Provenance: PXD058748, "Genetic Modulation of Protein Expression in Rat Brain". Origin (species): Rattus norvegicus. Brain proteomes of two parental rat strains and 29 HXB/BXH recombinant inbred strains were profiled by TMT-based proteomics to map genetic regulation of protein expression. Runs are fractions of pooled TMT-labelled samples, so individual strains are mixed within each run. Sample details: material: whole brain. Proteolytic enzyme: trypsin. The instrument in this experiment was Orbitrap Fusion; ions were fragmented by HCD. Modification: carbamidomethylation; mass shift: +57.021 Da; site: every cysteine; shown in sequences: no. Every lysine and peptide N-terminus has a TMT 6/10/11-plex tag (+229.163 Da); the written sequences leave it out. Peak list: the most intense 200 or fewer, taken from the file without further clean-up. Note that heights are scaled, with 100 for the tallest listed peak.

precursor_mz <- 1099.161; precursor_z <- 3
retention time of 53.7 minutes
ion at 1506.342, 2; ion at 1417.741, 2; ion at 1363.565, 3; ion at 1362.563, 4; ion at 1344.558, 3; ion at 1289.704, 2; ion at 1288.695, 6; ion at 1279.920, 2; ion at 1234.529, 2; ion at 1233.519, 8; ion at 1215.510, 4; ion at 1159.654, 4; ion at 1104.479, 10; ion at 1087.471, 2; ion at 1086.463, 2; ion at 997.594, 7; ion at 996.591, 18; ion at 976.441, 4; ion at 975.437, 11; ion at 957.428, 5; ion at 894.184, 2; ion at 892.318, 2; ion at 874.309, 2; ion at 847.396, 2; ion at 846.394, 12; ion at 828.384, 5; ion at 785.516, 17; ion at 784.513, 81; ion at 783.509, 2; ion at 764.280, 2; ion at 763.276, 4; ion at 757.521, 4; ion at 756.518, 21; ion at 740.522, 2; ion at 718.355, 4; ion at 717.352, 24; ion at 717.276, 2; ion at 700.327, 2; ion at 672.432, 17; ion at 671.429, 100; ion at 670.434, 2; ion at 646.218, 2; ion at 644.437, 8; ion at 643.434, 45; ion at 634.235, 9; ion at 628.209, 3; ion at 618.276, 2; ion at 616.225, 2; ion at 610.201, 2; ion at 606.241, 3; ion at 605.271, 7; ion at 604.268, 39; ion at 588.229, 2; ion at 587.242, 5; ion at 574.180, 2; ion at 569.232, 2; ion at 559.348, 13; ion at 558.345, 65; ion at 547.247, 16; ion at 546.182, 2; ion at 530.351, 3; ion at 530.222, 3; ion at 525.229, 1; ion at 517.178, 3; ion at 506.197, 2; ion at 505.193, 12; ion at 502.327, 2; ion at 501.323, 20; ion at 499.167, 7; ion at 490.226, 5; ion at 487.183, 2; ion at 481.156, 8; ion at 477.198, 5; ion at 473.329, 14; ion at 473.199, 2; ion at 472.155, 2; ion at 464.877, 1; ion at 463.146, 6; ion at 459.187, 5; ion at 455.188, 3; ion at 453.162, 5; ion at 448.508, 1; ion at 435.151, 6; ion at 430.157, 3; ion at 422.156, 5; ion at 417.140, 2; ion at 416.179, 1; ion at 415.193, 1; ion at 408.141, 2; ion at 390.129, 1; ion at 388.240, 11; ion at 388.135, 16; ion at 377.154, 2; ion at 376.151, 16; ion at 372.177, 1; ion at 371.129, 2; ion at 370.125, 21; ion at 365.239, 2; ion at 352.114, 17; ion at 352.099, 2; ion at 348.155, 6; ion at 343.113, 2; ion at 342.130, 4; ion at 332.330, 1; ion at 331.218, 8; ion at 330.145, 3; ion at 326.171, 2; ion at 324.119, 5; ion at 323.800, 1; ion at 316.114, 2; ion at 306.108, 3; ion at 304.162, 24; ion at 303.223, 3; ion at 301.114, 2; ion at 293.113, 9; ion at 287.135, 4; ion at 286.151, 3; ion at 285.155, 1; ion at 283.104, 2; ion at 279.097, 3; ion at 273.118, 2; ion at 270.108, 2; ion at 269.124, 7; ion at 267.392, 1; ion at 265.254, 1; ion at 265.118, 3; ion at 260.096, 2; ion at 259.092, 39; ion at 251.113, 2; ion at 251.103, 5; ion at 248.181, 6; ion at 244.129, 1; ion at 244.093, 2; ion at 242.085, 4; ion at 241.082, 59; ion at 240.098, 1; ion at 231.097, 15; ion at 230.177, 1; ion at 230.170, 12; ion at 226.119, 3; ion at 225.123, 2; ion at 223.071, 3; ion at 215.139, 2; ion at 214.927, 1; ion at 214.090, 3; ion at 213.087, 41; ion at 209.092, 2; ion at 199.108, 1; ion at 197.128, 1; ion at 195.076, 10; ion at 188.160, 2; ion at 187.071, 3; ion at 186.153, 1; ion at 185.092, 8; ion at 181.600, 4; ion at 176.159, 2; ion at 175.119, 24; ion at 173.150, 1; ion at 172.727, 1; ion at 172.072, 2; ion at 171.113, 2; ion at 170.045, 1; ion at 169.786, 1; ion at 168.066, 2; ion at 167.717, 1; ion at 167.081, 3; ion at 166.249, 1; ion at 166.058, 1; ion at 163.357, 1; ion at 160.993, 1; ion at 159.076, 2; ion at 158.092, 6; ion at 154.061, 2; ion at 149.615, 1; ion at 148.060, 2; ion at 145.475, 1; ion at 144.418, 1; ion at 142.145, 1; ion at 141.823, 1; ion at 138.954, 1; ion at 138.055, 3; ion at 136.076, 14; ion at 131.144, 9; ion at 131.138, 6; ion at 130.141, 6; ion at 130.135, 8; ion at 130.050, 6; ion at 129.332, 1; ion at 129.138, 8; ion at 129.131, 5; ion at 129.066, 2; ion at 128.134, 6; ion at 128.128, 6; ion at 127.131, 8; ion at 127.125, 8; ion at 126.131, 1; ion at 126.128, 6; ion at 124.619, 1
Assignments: 175.119 (y1), 304.162 (y2), 490.226 (y4), 547.247 (y5), 604.268 (y6), 717.352 (y7), 846.394 (y8), 975.437 (y9), 1104.479 (y10), 1233.519 (y11), 1362.563 (y12), 331.218 (b1), 388.240 (b2), 501.323 (b3), 558.345 (b4), 671.429 (b5), 784.513 (b6), 996.591 (b8), 1159.654 (b9), 1288.695 (b10), 1417.741 (b11), 158.092 (y1-NH3), 286.151 (y2-H2O), 287.135 (y2-NH3), 415.193 (y3-H2O), 416.179 (y3-NH3), 473.199 (y4-NH3), 530.222 (y5-NH3), 587.242 (y6-NH3), 700.327 (y7-NH3), 828.384 (y8-H2O), 957.428 (y9-H2O), 1086.463 (y10-H2O), 1215.510 (y11-H2O), 1344.558 (y12-H2O), 303.223 (a1), 473.329 (a3), 530.351 (a4), 643.434 (a5), 756.518 (a6), 159.076 (internal GE-CO), 171.113 (internal GL), 172.072 (internal GGG), 185.092 (internal PD-CO), 187.071 (internal GE), 213.087 (internal PD), 231.097 (internal EE-CO), 241.082 (internal EE-H2O), 244.093 (internal GGE), 251.103 (internal DY-CO), 259.092 (internal EE), 265.118 (internal YE-CO), 279.097 (internal DY), 285.155 (internal LGGG), 293.113 (internal YE), 301.114 (internal GGGE), 316.114 (internal GEE), 326.171 (internal LPD), 370.125 (internal EEE-H2O), 372.177 (internal EEL), 376.151 (internal PDY), 388.135 (internal EEE), 390.129 (internal DYE-H2O), 408.141 (internal DYE), 422.156 (internal YEE), 505.193 (internal PDYE), 517.178 (internal EEEE), 634.235 (internal PDYEE), 763.276 (internal PDYEEE), 136.076 (immonium Y), 230.170 (whole tag), 126.128 (reporter), 126.131 (reporter), 127.125 (reporter), 127.131 (reporter), 128.128 (reporter), 128.134 (reporter), 129.131 (reporter), 129.138 (reporter), 130.135 (reporter), 130.141 (reporter), 131.138 (reporter), 131.144 (reporter), 214.090 (internal PD iso1), 242.085 (internal EE-H2O iso1), 260.096 (internal EE iso1), 371.129 (internal EEE-H2O iso1), 377.154 (internal PDY iso1), 502.327 (b3 iso1), 506.197 (internal PDYE iso1), 559.348 (b4 iso1), 605.271 (y6 iso1), 644.437 (a5 iso1), 672.432 (b5 iso1), 718.355 (y7 iso1), 757.521 (a6 iso1), 764.280 (internal PDYEEE iso1), 785.516 (b6 iso1), 847.396 (y8 iso1), 976.441 (y9 iso1), 997.594 (b8 iso1), 1087.471 (y10-H2O iso1), 1234.529 (y11 iso1), 1289.704 (b10 iso1), 1363.565 (y12 iso1)
Proposed peptide: TGLGLLPDYEEEEEEEEEEELGGGEER (near certain)
Molecular formula: C135[13C]4H212N31[15N]O60
Bonds covered: 21 of 26
Source protein: Zinc finger protein 830 (Znf830, Q3MHS2)
Position in protein: 149-175
Species: Rattus norvegicus
Precursor neutral mass: 3294.461 Da
Order not shown by the fragments: P7-D8, G24-E25